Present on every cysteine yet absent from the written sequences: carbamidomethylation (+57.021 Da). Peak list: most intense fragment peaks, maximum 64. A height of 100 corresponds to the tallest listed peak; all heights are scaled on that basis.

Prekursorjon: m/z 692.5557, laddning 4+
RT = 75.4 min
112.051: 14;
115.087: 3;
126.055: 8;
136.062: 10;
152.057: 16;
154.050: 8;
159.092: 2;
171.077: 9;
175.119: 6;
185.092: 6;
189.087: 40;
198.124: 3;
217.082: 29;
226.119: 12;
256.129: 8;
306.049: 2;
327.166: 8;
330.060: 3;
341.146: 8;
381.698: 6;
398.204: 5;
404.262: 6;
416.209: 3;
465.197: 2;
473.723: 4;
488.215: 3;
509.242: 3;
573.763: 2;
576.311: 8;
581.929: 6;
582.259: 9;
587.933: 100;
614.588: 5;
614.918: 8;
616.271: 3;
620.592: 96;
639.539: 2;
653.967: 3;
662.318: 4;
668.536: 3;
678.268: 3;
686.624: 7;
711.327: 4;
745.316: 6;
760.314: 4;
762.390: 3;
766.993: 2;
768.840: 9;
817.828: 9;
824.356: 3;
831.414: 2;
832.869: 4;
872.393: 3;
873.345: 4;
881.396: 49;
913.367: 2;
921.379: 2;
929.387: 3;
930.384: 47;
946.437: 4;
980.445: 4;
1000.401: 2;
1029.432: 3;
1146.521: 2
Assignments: {"y(1)": 175.119, "y(12)^2": 662.318, "y(20)^2": 1029.432, "y(20)^3": 686.624, "y(23)^3": 766.993, "b(2)": 185.092, "b(3)": 256.129, "b(4)": 327.166, "b(5)": 398.204, "y(20)-H3PO4^2": 980.445}
Peptide: [Acetyl]-AAAAAAGPSPGSGPGDS[Phospho]PEGPEGEAPERR - 0.75; else [Acetyl]-AAAAAAGPSPGS[Phospho]GPGDSPEGPEGEAPERR - 0.10
From protein: Vacuolar protein sorting-associated protein 51 homolog (VPS51, Q9UID3) | Position in protein: 2-30

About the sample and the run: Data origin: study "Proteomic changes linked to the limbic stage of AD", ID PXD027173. The analysed material came from Homo sapiens. Postmortem brain regions affected in the limbic stage of Alzheimer's disease (Braak III-IV) were compared with control brains by global proteomics, acetylation stoichiometry and phosphoproteomics. The regions are total hippocampus, CA1, entorhinal cortex and perirhinal cortex. Only 7 runs are deposited here, all from Alzheimer's disease tissue, mostly phosphoproteome runs. Proteins were digested with trypsin. For these measurements the instrument was Q Exactive HF and fragmentation was done by HCD.